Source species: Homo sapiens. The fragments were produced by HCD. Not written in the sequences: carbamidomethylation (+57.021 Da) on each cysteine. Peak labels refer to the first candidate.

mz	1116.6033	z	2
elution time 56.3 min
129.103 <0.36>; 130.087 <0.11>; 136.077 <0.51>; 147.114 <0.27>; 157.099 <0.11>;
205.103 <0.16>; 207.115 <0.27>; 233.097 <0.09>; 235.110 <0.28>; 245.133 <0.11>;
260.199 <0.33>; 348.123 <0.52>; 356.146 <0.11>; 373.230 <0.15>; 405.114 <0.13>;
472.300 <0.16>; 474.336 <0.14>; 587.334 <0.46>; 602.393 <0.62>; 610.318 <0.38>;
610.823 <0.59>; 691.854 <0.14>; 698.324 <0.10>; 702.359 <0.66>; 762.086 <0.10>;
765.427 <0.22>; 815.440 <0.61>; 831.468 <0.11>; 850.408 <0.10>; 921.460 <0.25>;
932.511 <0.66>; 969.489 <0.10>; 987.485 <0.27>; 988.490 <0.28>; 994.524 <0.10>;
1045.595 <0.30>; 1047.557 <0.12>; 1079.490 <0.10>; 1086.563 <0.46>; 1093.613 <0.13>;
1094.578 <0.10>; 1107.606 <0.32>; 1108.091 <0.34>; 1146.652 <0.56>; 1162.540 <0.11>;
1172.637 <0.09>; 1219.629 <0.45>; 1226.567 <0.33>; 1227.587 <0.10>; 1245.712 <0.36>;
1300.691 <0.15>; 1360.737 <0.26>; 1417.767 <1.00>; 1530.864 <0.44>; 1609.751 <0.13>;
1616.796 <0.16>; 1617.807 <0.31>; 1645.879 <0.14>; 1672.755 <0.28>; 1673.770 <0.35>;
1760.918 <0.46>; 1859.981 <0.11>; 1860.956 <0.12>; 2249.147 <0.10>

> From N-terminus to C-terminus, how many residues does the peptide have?
Number of residues: 21.

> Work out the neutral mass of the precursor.
First m/z − 1.00728, then × 2: 2231.192 Da.

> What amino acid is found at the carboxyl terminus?
Lysine [K].

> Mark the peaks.
y(1) 147.114
y(2) 260.199
y(4) 474.336
y(6) 602.393
y(8) 831.468
y(9) 932.511
y(10) 1045.595
y(11) 1146.652
y(12) 1245.712
y(13) 1360.737
y(14) 1417.767
y(15) 1530.864
y(16) 1645.879
y(17) 1760.918
y(18) 1859.981
b(3) 373.230
b(4) 472.300
b(5) 587.334
b(6) 702.359
b(7) 815.440
b(9) 987.485
b(10) 1086.563
b(12) 1300.691
y(1)-H2O 129.103
y(1)-NH3 130.087
b(9)-H2O 969.489
b(18)-H2O²⁺ 921.460
precursor-H2O²⁺ 1107.606
precursor-NH3²⁺ 1108.091
int ML 245.133
b(9)+i 988.490

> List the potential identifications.
KMLVDDIGDVTITNDGATILK
Assignment confidence: 0.99
Runners-up: none

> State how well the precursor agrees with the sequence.
Calculation gives m/z 1116.5932, hence an error of +9.0 ppm.

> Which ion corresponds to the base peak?
The peak at m/z 1417.767 is the ion y(14), which here means the last 14 residues (GDVTITNDGATILK), charge 1+.